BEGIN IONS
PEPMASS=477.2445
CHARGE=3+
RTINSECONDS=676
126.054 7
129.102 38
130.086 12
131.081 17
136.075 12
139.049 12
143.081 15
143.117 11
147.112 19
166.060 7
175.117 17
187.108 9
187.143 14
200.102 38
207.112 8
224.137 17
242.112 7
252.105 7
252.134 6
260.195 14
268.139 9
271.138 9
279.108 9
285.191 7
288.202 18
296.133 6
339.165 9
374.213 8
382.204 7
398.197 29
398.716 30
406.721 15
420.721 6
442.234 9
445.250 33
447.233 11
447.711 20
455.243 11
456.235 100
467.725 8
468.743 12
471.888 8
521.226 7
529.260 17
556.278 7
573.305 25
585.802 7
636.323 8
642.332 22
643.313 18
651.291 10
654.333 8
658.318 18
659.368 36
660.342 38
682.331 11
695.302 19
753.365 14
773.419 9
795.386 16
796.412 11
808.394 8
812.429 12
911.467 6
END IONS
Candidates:
  GTTIYVHSTHSAR 99%
Calculated monoisotopic mass: 1428.7110 Da; Precursor error: +0.5 ppm; Protein: Protein hsr-9 (hsr-9, Q7JKP6); Protein's organism: Caenorhabditis elegans; Residues whose order the peaks leave open: G1-T2, Y5-V6, S8-A12
Fragment matches: a2 (131.081), Imm-Y (136.075), y1 (175.117), b3-H2O (242.112), y7^2 (398.197), y9^2 (529.260), y10^2 (585.802), y11^2 (636.323), y6 (658.318), y7 (795.386)

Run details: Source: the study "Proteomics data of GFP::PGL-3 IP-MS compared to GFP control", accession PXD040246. The sample was prepared from Caenorhabditis elegans. Recorded for this sample: material: embryos; treatment: heat stress (26 °C); extract: GFP-Trap immunoprecipitation. Proteolysis was carried out with trypsin. The measurements used Orbitrap Exploris 480 as the mass spectrometer and HCD for fragmentation.